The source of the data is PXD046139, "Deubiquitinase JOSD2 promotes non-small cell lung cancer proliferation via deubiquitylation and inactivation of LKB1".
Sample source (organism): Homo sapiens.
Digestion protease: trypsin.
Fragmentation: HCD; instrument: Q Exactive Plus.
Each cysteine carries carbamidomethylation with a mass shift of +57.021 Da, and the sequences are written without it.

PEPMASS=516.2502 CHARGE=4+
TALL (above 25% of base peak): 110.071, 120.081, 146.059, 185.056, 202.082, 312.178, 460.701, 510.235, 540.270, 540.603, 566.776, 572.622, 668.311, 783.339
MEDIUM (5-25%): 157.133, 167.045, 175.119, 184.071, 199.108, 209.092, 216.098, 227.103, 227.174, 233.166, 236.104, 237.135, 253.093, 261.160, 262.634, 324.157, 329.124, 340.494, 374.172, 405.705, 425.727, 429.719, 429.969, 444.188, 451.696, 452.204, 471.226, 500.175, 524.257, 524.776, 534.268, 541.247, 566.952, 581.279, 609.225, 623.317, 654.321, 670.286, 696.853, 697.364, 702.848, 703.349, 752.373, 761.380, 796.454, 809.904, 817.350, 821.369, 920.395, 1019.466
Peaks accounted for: 175.119 = y1 | 312.178 = y2 | 524.257 = y4 | 262.634 = y4++ | 581.279 = y5 | 668.311 = y6 | 783.339 = y7 | 920.395 = y8 | 460.701 = y8++ | 1019.466 = y9 | 510.235 = y9++ | 340.494 = y9+++ | 566.776 = y10++ | 623.317 = y11++ | 696.853 = y12++ | 761.380 = y13++ | 809.904 = y14++ | 540.270 = y14+++ | 572.622 = y15+++ | 429.719 = y15++++ | 444.188 = b3 | 670.286 = b5 | 817.350 = b6 | 451.696 = y8-H2O++ | 752.373 = y13-H2O++ | 329.124 = b2-H2O | 199.108 = internal PE-CO | 209.092 = internal PE-H2O | 227.103 = internal PE | 227.174 = internal LL | 233.166 = internal FL-CO | 237.135 = internal VH | 253.093 = internal HD | 261.160 = internal FL | 324.157 = internal PPE | 374.172 = internal PEF | 471.226 = internal PPEF | 110.071 = immonium H | 120.081 = immonium F | 429.969 = y15++++ iso1 | 540.603 = y14+++ iso1
Interpretation: W[+31.9898]QPPEFLLVHDSGPDHR (highly likely)
PTMs: dioxidation on W1
Chemical formula: C93H132N26O28
Theoretical neutral mass: 2060.9704 Da
Error: +0.6 ppm
Matched intensity: 74%
Cleavages seen: 14 of 16
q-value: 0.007
Protein: Protein SON (SON, P18583)
Protein's organism: Homo sapiens
Neutral mass: 2060.972 Da
Residues whose order the peaks leave open: W1-Q2, P14-D15